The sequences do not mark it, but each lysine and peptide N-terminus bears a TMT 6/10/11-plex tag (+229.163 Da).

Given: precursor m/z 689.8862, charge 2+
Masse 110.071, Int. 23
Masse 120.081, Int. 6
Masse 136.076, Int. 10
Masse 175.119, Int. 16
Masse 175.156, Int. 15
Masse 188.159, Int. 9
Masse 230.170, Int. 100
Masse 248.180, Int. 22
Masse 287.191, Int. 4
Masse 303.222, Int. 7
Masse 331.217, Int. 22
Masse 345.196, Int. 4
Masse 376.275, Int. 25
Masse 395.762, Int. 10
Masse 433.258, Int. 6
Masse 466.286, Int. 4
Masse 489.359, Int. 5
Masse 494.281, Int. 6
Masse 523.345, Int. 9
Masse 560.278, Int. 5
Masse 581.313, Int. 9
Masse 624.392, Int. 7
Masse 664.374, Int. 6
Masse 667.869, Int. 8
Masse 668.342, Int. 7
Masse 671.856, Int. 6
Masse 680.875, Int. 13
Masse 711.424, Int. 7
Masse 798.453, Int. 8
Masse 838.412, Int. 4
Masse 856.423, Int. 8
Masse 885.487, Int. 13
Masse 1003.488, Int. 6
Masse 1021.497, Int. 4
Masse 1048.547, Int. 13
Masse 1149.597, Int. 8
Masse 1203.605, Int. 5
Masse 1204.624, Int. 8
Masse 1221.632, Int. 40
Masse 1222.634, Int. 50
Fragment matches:
y1: 376.275
y2: 523.345
y3: 624.392
y4: 711.424
y5: 798.453
y6: 885.487
y7: 1048.547
b1: 331.217
b2: 494.281
b3: 581.313
b4: 668.342
b6: 856.423
b7: 1003.488
b6-H2O: 838.412
a1: 303.222
a2: 466.286
precursor-H2O²⁺: 680.875
F immonium: 120.081
Y immonium: 136.076
tag ion: 230.170
First choice: TYSSSTFK
Assignment confidence: confident, 99%
Modifications: only the fixed ones | Elemental formula: C57[13C]8H101N11[15N]2O19 | Intensity explained: 53% | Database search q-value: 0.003 | Source protein: SCD domain-containing protein (PF3D7_1456500, Q8IKR4) | Residues: 250-257 | Taxon: Plasmodium falciparum | Stretches of unproven order: none

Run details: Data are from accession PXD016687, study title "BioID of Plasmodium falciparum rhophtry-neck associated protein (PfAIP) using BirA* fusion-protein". The sample was prepared from Plasmodium falciparum. Sample conditions: material: schizont-infected erythrocytes; genotype: PfAIP-2xFKBP-GFP with mCherry-FRB-BirA* ligase; extract: streptavidin enrichment of biotinylated proteins; method: TMT labelling, nanoLC-MS/MS Q Exactive Plus, positive DDA; mixed samples: rapalog-treated and untreated. Protease used: trypsin.